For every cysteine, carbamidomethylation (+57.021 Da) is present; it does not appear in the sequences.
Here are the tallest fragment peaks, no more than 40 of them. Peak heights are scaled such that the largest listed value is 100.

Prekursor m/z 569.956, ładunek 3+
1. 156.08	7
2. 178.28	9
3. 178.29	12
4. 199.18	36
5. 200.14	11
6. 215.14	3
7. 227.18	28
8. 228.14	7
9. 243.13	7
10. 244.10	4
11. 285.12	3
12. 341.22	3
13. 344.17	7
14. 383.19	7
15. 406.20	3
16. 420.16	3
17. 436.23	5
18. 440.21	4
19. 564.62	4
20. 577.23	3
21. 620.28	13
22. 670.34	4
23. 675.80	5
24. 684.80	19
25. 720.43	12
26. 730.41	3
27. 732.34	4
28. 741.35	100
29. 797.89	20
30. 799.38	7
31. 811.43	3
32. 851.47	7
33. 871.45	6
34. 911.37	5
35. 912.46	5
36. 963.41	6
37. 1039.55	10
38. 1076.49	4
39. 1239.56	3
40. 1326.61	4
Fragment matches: 156.08 y1, 199.18 a2, 215.14 int LE-CO, 227.18 b2, 243.13 int LE, 285.12 y2, 406.20 int LEY, 577.23 y4, 620.28 y9^2, 675.80 y10-H2O^2, 684.80 y10^2, 732.34 y11-H2O^2, 741.35 y11^2, 797.89 y12^2, 963.41 y7, 1076.49 y8, 1239.56 y9
Best candidate: LLLEYLEEKYEEH, probability 99%
Modifications: none | Chemical formula: C79H118N16O26 | Bonds covered: 9 of 12 | Order not fixed by the main ion series: E7-K9, Y10-E11

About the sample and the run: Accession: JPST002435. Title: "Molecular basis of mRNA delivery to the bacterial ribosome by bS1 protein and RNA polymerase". Organism of origin: Escherichia coli. Digest: trypsin. Mass spectrometer Orbitrap Fusion Lumos, fragmentation HCD.